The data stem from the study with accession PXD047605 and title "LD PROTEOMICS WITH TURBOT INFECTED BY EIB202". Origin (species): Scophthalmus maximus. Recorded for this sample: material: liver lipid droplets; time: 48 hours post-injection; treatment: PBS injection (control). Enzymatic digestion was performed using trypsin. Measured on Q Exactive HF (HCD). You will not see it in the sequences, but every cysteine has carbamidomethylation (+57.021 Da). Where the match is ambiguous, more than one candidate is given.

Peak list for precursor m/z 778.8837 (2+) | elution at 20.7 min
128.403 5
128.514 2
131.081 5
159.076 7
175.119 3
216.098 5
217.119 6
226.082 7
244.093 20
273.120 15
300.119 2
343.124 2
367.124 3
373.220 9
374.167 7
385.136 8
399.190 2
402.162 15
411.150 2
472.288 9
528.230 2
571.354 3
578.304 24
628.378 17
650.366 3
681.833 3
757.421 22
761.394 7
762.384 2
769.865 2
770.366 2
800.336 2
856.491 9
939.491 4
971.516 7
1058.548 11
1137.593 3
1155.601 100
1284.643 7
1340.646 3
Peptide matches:
1. SANEPSDVEGVVRPT 99%
Mods: none | Formula: C64H105N19O26 | Precursor mass error: +3.2 ppm | Matched intensity: 90% | Bonds covered: 12 of 14 | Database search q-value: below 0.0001
Fragment assignments:
| m/z | ion |
|---|---|
| 131.081 | a_2 |
| 159.076 | b_2 |
| 216.098 | internal-NE-CO |
| 217.119 | y_2 |
| 226.082 | internal-NE-H2O |
| 244.093 | internal-NE |
| 273.120 | b_3 |
| 300.119 | internal-PSD |
| 373.220 | y_3 |
| 374.167 | a_4 |
| 385.136 | b_4-NH3 |
| 399.190 | internal-PSDV |
| 402.162 | b_4 |
| 472.288 | y_4 |
| 528.230 | internal-PSDVE |
| 571.354 | y_5 |
| 578.304 | y_11 2+ |
| 628.378 | y_6 |
| 757.421 | y_7 |
| 770.366 | precursor-NH3 2+ |
| 800.336 | b_8 |
| 856.491 | y_8 |
| 971.516 | y_9 |
| 1058.548 | y_10 |
| 1137.593 | y_11-H2O |
| 1155.601 | y_11 |
| 1284.643 | y_12 |
| 1340.646 | b_13 |